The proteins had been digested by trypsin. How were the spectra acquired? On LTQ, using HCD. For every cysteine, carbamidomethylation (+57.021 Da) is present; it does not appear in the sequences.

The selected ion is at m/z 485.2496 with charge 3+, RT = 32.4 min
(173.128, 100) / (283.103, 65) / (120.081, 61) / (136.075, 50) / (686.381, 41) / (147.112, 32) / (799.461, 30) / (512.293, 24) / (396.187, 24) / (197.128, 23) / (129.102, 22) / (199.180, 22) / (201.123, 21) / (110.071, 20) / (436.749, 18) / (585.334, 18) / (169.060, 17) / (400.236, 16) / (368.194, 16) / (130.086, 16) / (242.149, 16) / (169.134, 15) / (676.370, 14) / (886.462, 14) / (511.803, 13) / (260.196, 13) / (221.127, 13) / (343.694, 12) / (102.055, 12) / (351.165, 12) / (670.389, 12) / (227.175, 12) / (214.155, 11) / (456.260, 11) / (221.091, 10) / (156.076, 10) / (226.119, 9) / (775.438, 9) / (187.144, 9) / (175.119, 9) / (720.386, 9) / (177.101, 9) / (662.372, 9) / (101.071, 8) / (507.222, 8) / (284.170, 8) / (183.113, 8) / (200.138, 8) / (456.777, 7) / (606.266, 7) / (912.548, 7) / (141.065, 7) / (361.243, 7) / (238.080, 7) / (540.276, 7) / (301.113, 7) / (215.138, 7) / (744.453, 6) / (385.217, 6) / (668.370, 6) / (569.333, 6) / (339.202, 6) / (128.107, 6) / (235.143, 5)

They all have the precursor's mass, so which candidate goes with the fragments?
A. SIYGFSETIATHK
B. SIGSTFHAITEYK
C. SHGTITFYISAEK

Candidate A. The matched b and y ions number 8 for A, 3 for B and 1 for C.

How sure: 99%
Fragment matches:
102.055: immonium E
110.071: immonium H
120.081: immonium F
129.102: y1-H2O
130.086: y1-NH3
136.075: immonium Y
147.112: y1
173.128: a2
183.113: b2-H2O
201.123: b2
284.170: y2
368.194: y3-NH3
385.217: y3
456.260: y4
569.333: y5
670.389: y6
886.462: y8